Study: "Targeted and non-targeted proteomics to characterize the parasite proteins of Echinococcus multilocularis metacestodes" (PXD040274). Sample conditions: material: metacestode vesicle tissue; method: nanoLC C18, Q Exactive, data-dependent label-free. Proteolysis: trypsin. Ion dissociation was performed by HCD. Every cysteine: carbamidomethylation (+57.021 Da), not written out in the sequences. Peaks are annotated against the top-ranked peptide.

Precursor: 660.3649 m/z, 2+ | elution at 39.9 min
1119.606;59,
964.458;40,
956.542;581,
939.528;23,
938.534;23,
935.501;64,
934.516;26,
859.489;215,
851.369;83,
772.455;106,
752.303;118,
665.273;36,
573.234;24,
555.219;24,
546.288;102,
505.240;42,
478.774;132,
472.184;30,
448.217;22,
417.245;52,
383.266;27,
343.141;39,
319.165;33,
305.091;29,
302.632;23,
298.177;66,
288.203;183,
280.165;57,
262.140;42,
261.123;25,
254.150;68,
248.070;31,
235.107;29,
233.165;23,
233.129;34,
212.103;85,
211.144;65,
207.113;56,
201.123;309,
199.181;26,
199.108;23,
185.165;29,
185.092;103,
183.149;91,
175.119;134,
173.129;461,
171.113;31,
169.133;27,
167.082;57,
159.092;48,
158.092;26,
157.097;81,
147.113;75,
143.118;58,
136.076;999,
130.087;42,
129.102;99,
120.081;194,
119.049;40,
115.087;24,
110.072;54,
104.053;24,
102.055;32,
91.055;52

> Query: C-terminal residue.
Arginine, symbol R.

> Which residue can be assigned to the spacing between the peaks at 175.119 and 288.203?
Observed difference: 113.084. Matching residue: leucine or isoleucine (L/I). Residue mass: 113.084.

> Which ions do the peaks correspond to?
102.06 = immonium E; 136.08 = immonium Y; 157.10 = internal PS-CO; 158.09 = y_1-NH3; 167.08 = internal PS-H2O; 173.13 = a_2; 175.12 = y_1; 185.09 = internal PS; 201.12 = b_2; 233.13 = internal YP-CO; 261.12 = internal YP; 280.17 = internal PSL-H2O; 288.20 = y_2; 298.18 = internal PSL; 417.25 = y_3; 478.77 = y_8^2; 546.29 = y_4; 772.46 = y_6; 859.49 = y_7; 938.53 = y_8-H2O; 956.54 = y_8; 1119.61 = y_9

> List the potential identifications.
{"SLYPSLIEELR": 0.99}

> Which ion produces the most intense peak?
The signal at m/z 136.076 corresponds to immonium Y, namely the immonium ion of tyrosine.

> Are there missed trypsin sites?
No missed sites.